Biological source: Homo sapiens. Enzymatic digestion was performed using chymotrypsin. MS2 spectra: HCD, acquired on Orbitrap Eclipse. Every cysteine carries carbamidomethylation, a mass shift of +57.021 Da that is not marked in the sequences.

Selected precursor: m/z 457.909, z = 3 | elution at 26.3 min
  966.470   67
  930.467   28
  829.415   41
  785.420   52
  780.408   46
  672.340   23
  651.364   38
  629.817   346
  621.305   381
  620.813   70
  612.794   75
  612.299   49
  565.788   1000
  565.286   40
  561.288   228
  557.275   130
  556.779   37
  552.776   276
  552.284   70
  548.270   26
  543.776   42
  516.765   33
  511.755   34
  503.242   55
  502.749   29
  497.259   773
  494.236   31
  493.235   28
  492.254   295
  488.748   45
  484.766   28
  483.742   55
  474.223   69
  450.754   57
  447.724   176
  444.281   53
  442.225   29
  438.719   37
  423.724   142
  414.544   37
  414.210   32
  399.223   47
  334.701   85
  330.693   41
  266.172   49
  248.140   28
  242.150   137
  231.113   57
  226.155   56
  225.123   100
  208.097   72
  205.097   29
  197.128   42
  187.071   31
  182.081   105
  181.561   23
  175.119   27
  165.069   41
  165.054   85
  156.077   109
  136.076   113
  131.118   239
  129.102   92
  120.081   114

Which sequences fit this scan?
LQFGEETRRVH (confident, 99%)

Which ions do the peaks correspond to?
156.077 y1; 334.701 y5^2; 399.223 y6^2; 492.254 y8^2; 565.788 y9^2; 629.817 y10^2; 242.150 b2; 651.364 y5-NH3; 780.408 y6-NH3; 966.470 y8-NH3; 483.742 y8-NH3^2; 556.779 y9-H2O^2; 620.813 y10-H2O^2; 621.305 y10-NH3^2; 225.123 b2-NH3; 557.275 b5-H2O; 187.071 GE internal; 205.097 FG internal; 120.081 immonium F

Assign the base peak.
That peak, m/z 565.788, is y9^2: the last 9 residues (FGEETRRVH), charge 2+.

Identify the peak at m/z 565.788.
The ion y9^2 gives the peak at m/z 565.788; it corresponds to the last 9 residues (FGEETRRVH), charge 2+.

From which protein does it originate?
SRC kinase signaling inhibitor 1 (SRCIN1, Q9C0H9), residues 185 to 195.